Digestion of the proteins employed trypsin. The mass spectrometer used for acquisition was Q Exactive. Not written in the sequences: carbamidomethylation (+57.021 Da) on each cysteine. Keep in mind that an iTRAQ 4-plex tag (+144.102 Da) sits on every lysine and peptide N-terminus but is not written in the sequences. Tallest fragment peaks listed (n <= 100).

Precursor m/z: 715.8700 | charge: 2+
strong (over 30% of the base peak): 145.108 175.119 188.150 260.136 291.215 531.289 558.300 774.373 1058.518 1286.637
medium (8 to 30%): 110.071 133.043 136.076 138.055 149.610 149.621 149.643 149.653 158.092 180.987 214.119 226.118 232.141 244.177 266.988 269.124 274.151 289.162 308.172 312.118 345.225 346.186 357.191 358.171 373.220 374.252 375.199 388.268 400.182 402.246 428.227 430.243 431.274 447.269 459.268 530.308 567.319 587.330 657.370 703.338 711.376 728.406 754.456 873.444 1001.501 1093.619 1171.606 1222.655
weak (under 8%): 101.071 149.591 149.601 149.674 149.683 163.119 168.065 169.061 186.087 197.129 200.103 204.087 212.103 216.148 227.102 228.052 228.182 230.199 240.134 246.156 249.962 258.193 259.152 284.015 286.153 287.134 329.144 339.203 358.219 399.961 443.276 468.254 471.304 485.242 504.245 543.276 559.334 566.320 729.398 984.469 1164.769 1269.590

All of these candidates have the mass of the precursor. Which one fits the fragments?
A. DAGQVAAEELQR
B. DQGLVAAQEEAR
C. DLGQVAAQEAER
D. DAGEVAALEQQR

It's C: DLGQVAAQEAER.

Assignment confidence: 0.99
Peak labels:
175.119  y1 +R
375.199  y3 +AE
504.245  y4 +E
703.338  y6 +AQ
774.373  y7 +A
873.444  y8 +V
1001.501  y9 +Q
1058.518  y10 +G
1171.606  y11 +L
260.136  b1 +D
373.220  b2 +L
430.243  b3 +G
558.300  b4 +Q
657.370  b5 +V
728.406  b6 +A
158.092  y1-NH3
286.153  y2-H2O
287.134  y2-NH3
357.191  y3-H2O
358.171  y3-NH3
984.469  y9-NH3
711.376  b6-NH3
232.141  a1
345.225  a2
402.246  a3
530.308  a4
186.087  internal GQ
200.103  internal AQ
329.144  internal AQE
400.182  internal AAQE
101.071  Q immonium
145.108  tag ion